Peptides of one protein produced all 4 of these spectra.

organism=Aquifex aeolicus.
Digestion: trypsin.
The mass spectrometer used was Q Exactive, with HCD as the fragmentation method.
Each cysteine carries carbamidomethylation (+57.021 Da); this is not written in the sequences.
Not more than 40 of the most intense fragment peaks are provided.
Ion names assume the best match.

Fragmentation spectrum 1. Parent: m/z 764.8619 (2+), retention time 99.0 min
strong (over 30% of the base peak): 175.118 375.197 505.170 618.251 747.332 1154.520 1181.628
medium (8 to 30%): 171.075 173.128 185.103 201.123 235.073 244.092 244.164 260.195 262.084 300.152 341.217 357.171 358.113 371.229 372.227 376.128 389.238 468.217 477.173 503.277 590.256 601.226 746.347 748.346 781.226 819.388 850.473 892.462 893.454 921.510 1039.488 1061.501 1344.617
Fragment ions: y(1) at 175.12, y(3) at 375.20, y(7) at 819.39, y(9) at 1061.50, y(12) at 1344.62, b(1) at 185.10, b(4) at 468.22, b(9) at 1039.49, b(10) at 1154.52, int. ADI at 300.15
Possible identities:
  [Formyl]-RPADIESLEDAER, probability 85%
  other, probability 15%

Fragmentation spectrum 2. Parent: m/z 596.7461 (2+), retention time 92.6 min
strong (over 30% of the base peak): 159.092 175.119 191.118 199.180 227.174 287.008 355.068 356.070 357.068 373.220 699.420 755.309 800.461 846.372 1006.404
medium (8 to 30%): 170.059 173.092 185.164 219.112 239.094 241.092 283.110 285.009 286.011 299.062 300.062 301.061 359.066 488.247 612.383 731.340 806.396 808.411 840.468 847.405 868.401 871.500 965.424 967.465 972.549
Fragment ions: y(1) at 175.12, y(3) at 373.22, y(4) at 488.25, y(7) at 846.37, y(8) at 1006.40, Imm-W at 159.09
Possible identities:
  WCDGWDPTR, probability 99%

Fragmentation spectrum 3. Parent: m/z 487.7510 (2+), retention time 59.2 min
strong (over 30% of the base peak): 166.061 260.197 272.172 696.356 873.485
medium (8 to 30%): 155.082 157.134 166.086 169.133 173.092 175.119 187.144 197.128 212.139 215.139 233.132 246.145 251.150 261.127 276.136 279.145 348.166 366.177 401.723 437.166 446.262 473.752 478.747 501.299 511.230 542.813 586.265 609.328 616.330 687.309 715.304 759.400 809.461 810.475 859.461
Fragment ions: y(2) at 260.20, y(4) at 446.26, y(5) at 609.33, y(6) at 696.36, b(1) at 166.06, b(2) at 279.15, b(3) at 366.18, b(5) at 586.27, b(6) at 715.30, b(3)-H2O at 348.17, b(4)-H2O at 511.23, a(2) at 251.15, a(6) at 687.31, precursor-H2O^2 at 478.75, int. SYGE at 437.17
Possible identities:
  [Formyl]-HISYGEIK, probability 90%

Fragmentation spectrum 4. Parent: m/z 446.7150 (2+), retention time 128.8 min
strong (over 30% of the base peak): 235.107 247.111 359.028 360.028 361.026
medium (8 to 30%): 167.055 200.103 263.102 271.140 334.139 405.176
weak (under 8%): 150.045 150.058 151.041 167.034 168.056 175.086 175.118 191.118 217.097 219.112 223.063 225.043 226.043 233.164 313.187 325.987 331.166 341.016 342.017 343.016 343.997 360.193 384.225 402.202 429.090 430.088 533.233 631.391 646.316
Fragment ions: y(1) at 150.06, y(2) at 247.11, y(3) at 360.19, b(2) at 263.10, b(3) at 334.14, b(4) at 405.18, b(5) at 533.23, b(6) at 646.32, a(2) at 235.11, int. FA-CO at 191.12, int. AQ at 200.10, int. FA at 219.11, int. AAQ at 271.14, int. AQL at 313.19, int. AAQL at 384.23
Possible identities:
  DFAAQLPM, probability 99%

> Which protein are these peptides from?
DUF2267 domain-containing protein (aq_888, O67038).

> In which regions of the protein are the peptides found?
DFAAQLPM (55-62), WCDGWDPTR (68-76), RPADIESLEDAER (100-112), HISYGEIK (124-131).

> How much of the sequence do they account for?
Sequence coverage is 26% (38 of 148 residues).